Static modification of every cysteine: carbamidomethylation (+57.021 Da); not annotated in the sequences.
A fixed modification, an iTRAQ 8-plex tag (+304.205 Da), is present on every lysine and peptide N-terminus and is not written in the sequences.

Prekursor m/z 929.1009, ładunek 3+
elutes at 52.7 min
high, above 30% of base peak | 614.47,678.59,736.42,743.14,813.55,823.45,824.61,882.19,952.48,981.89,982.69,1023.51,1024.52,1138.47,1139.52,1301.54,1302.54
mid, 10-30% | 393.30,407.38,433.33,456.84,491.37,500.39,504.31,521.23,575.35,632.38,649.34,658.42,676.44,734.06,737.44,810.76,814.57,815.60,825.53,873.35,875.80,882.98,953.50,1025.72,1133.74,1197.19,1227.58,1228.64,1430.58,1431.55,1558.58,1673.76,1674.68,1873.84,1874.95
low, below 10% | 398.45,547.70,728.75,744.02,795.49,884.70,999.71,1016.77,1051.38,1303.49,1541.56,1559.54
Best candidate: QAATHVSLDQEYDAESSQQW[Dioxidation]R (85%)
Calculated mass: 2784.2894 Da | Protein: Trafficking protein particle complex subunit 8 (Trappc8, F1M9W9) | Protein positions: 698-718
Explained peaks:
y2+ 393.30
y3+ 521.23
y4+ 649.34
y5+ 736.42
y6+ 823.45
y7+ 952.48
y8+ 1023.51
y9+ 1138.47
y10+ 1301.54
y11+ 1430.58
y12+ 1558.58
y13+ 1673.76
y15+ 1873.84
b1+ 433.33
b3+ 575.35
b4+ 676.44
b5+ 813.55
b5++ 407.38
b6++ 456.84
b7+ 999.71
b7++ 500.39
b9+ 1227.58
b9++ 614.47
b10++ 678.59
b11++ 743.14
b13++ 882.19
b15++ 981.89
b19++ 1197.19
y4-NH3+ 632.38
b4-H2O+ 658.42
b5-H2O+ 795.49
b11-H2O++ 734.06
b16-H2O++ 1016.77
b2+ or y3-NH3+ 504.31
y5+ isotope 737.44
b5+ isotope 814.57
y7+ isotope 953.50
y8+ isotope 1024.52
y9+ isotope 1139.52
b9+ isotope 1228.64
y10+ isotope 1302.54
y11+ isotope 1431.55
y12+ isotope 1559.54
y13+ isotope 1674.68
y15+ isotope 1874.95

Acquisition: Organism(s): Rattus rattus. Recorded for this sample: material: INS-1E insulinoma cells; strain: INS-1E. The peptides result from digestion with trypsin. The instrument in this experiment was LTQ Orbitrap Velos; ions were fragmented by CID. Low-resolution MS/MS; allow 0.5 m/z on fragment masses.